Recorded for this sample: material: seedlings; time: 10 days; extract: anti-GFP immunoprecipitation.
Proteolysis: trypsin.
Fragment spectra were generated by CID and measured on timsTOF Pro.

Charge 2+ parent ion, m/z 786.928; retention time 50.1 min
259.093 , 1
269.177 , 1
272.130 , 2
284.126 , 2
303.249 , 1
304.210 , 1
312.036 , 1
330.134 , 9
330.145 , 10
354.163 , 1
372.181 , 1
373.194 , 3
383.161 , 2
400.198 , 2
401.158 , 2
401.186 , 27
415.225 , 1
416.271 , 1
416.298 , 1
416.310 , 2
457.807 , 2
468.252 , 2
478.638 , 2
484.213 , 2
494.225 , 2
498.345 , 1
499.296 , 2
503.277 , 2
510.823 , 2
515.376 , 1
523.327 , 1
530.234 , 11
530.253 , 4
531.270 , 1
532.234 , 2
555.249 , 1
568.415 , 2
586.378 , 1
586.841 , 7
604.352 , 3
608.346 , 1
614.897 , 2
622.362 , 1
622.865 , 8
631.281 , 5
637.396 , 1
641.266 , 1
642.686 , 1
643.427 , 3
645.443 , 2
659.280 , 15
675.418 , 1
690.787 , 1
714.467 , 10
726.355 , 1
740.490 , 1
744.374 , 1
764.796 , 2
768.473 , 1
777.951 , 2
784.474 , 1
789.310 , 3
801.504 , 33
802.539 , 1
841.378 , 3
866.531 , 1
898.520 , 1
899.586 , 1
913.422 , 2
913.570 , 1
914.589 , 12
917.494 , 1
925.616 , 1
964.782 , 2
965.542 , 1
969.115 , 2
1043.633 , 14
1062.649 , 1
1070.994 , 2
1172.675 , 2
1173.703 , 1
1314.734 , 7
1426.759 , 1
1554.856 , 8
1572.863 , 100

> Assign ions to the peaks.
  259.09 internal EE
  330.13 internal AEE
  330.15 b_3
  372.18 internal EEI
  401.19 b_4
  416.30 y_3
  498.35 y_4-NH3
  515.38 y_4
  530.23 b_5
  586.84 y_10 2+
  622.36 y_11 2+
  631.28 a_6
  641.27 b_6-H2O
  643.43 y_5
  659.28 b_6
  714.47 y_6
  784.47 y_7-NH3
  801.50 y_7
  841.38 b_8-H2O
  913.42 b_9-NH3
  914.59 y_8
  1043.63 y_9
  1172.68 y_10
  1314.73 y_12
  1426.76 b_13
  1572.86 prec

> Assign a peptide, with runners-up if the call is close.
#1 [-17.0265]-QFAAEEISAQVLRK - 99%